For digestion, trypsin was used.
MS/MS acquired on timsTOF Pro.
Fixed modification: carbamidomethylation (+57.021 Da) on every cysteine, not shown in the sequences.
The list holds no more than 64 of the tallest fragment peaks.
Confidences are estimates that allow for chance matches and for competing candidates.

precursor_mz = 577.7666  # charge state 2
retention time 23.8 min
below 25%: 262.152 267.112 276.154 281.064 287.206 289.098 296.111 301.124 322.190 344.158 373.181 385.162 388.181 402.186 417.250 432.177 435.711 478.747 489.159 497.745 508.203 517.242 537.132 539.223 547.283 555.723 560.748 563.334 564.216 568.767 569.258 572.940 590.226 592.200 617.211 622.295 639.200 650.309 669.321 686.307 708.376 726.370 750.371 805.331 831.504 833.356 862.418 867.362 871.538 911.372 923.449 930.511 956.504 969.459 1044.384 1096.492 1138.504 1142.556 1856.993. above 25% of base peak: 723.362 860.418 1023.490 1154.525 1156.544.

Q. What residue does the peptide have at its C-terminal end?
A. Arginine, written R.

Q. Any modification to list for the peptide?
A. None to report.

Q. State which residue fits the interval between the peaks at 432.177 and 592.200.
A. The spacing comes out at 160.023. That corresponds to cysteine (C) with carbamidomethylation, residue mass 160.031.

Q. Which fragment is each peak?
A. 267.112 [a2+], 289.098 [internal CQ], 322.190 [y2+], 402.186 [internal CQL], 432.177 [b3+], 563.334 [y4+], 568.767 [precursor-H2O++], 569.258 [precursor-NH3++], 592.200 [b4+], 723.362 [y5+], 833.356 [b6+], 860.418 [y6+], 1023.490 [y7+], 1154.525 [precursor+]

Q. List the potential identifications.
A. MYHCQLFR
Confidence: very strong

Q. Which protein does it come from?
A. Large ribosomal subunit assembly factor BipA (bipA, A0A1M5JGF5), residues 25 to 32.

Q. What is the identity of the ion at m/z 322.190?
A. The peak at m/z 322.190 is the ion y2+, which here means the last 2 residues (FR), charge 1+.